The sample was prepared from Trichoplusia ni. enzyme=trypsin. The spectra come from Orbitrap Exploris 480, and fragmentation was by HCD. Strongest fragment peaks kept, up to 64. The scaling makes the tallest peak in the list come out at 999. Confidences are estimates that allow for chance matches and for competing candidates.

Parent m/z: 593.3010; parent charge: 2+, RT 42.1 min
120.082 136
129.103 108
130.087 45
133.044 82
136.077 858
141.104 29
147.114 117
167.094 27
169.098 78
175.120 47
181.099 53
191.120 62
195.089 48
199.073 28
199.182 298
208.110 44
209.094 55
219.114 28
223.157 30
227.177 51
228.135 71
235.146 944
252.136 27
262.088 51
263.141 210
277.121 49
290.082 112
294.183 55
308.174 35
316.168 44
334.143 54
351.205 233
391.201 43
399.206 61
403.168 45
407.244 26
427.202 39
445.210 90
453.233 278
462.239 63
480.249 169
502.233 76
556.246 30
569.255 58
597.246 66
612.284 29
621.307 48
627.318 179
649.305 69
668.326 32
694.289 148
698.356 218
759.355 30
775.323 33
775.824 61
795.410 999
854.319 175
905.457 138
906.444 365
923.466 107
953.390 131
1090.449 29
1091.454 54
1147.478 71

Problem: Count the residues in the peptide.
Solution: Residues: 10.

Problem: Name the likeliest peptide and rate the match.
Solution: YVQPAFEGFK
Chance of being right: 99%

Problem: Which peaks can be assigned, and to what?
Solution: Imm-F = 120.082 | y1-H2O = 129.103 | y1-NH3 = 130.087 | Imm-Y = 136.077 | int PA-CO = 141.104 | y1 = 147.114 | int PA = 169.098 | int AF-CO = 191.120 | int AF = 219.114 | int VQ = 228.135 | a2 = 235.146 | b2 = 263.141 | int FE = 277.121 | y2 = 294.183 | int PAF = 316.168 | int FEG = 334.143 | y3 = 351.205 | b3 = 391.201 | int PAFE = 445.210 | y8-H2O++ = 453.233 | y8++ = 462.239 | y4 = 480.249 | int PAFEG = 502.233 | y5 = 627.318 | int PAFEGF = 649.305 | y6 = 698.356 | y7 = 795.410 | y8-H2O = 905.457 | y8-NH3 = 906.444 | y8 = 923.466

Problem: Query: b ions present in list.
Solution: b2 and b3.

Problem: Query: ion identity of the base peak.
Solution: Ion y7 is the peak at m/z 795.410: the last 7 residues (PAFEGFK), charge 1+.